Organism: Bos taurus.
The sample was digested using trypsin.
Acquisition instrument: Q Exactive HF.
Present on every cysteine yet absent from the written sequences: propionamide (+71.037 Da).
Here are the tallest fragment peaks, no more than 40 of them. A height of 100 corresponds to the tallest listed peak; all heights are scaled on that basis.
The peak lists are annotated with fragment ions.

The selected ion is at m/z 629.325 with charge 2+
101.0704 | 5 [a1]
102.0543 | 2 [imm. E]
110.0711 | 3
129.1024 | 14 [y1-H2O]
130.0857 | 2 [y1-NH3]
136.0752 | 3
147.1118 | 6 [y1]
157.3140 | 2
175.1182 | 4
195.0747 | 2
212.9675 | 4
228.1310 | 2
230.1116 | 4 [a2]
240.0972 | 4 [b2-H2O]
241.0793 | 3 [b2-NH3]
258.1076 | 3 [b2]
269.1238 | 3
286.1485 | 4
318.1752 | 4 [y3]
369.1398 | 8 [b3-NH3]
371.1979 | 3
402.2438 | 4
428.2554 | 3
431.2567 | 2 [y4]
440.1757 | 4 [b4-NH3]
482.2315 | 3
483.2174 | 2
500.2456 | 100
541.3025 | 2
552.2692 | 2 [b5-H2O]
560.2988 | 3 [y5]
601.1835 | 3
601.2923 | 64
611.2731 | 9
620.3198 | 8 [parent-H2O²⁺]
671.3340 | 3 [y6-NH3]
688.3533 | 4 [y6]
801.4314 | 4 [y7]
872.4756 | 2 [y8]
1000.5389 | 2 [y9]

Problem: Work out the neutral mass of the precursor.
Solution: Neutral mass: 1256.635 Da; formula: (m/z − 1.00728) × 2.

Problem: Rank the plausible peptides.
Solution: QEQALQELGNK
Match confidence: high, 99%

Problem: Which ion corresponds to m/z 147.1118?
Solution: The signal at m/z 147.1118 corresponds to y1, namely the last residue (K), charge 1+.

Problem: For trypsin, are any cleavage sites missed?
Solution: Missed sites: 0.

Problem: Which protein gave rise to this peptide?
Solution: RUN and FYVE domain containing 2 (RUFY2, A0ABI0NMX8), residues 605 to 615.